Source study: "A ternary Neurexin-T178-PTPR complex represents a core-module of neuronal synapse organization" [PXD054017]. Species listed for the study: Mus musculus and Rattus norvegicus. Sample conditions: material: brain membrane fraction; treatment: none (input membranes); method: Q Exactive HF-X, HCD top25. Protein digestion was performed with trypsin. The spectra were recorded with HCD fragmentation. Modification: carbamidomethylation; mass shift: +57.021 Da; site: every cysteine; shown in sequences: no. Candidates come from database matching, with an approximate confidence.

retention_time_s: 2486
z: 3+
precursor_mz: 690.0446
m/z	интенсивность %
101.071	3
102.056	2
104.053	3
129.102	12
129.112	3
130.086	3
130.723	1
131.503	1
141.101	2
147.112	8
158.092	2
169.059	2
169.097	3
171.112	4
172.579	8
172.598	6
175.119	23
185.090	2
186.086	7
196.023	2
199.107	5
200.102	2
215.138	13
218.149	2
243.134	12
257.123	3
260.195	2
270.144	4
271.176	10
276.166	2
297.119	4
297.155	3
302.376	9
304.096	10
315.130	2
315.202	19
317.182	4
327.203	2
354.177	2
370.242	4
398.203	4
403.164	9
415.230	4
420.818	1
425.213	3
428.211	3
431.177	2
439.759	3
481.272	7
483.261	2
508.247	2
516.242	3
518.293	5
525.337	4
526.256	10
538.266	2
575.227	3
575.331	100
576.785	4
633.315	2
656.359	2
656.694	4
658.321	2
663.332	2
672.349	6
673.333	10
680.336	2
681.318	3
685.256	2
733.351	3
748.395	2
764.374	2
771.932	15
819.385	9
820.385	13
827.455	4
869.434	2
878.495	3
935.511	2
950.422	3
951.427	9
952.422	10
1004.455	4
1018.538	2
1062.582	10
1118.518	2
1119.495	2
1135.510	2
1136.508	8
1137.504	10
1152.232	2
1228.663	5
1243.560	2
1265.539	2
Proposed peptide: TPAQQPGPTKPSPQQPIPAK
How sure: very strong
Monoisotopic mass: 2067.1113 Da | Intensity explained: 27% | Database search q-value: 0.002 | Measured neutral mass: 2067.112 Da | Residues the ladder does not order: P6-G7, P8-K10, P11-S12, P13-Q14, P16-I17
Assignments:
- Q immonium, 101.071
- y1-H2O, 129.102
- y1-NH3, 130.086
- y1, 147.112
- a2, 171.112
- b2, 199.107
- y2, 218.149
- b3, 270.144
- PAQ internal, 297.155
- y3, 315.202
- y6++, 327.203
- QQP internal, 354.177
- b4, 398.203
- PAQQ internal, 425.213
- y8++, 439.759
- PGPTK internal, 481.272
- b5-H2O, 508.247
- y5, 525.337
- b5, 526.256
- PSPQQ internal, 538.266
- y19+++, 656.359
- y19+++ iso1, 656.694
- b7, 680.336
- y15++, 771.932
- y16-NH3++, 827.455
- y8, 878.495
- y18++, 935.511
- y10, 1062.582